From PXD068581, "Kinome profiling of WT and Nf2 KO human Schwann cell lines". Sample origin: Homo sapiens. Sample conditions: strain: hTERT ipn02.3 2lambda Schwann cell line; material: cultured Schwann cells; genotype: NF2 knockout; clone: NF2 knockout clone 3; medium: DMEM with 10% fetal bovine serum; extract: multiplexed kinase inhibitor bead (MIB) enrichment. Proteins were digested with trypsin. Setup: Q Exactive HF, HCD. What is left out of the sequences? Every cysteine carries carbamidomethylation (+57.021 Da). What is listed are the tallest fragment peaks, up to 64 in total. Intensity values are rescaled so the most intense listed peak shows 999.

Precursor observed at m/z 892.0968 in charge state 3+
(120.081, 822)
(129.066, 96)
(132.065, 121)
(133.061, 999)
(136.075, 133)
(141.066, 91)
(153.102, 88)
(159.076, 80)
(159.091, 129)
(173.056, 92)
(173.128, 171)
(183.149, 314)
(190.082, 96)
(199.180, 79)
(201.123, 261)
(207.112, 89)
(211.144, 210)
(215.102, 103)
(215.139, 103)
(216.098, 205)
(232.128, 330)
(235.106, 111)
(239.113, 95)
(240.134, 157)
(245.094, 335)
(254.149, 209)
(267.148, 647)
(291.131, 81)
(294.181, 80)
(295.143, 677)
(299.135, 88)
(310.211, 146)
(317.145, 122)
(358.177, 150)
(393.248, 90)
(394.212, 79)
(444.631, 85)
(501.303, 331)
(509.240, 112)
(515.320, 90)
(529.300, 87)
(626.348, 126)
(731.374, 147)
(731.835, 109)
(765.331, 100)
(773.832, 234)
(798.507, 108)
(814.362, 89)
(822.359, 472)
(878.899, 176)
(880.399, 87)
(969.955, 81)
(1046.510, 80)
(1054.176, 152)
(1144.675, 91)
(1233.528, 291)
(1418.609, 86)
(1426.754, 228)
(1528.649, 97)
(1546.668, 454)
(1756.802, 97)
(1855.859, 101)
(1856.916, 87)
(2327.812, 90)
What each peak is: y1 +N = 133.061, y2 +V = 232.128, b2 +FF = 295.143, b3 +V = 394.212, b4 +D = 509.240, b7 +GQW = 880.399, b10 +THD = 1233.528, b13 +PSE = 1546.668, b13^2+ = 773.832, b14^2+ +P = 822.359, b15 +I = 1756.802, b15^2+ = 878.899, b16 +V = 1855.859, y2-NH3 = 215.102, y19-NH3^2+ = 1046.510, b13-H2O = 1528.649, b17-H2O^2+ = 969.955, a2 = 267.148, int GT-H2O = 141.066, int GT = 159.076, int DG = 173.056, int VT-CO = 173.128, int PI-CO = 183.149, int VT = 201.123, int PI = 211.144, int SQ = 216.098, int TH = 239.113, int TSQ-H2O = 299.135, int PIV = 310.211, int TSQ = 317.145, int PIVTSQ = 626.348, imm(F) = 120.081, imm(W) = 159.091
Candidate: FFVDGQWTHDPSEPIVTSQLGTVN 0.90
Mods: none
Chemical formula: C121H176N30O39
Cleavages seen: 11 of 23
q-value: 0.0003
Protein: 5'-AMP-activated protein kinase subunit beta-1 (PRKAB1, Q9Y478)
Protein's organism: Homo sapiens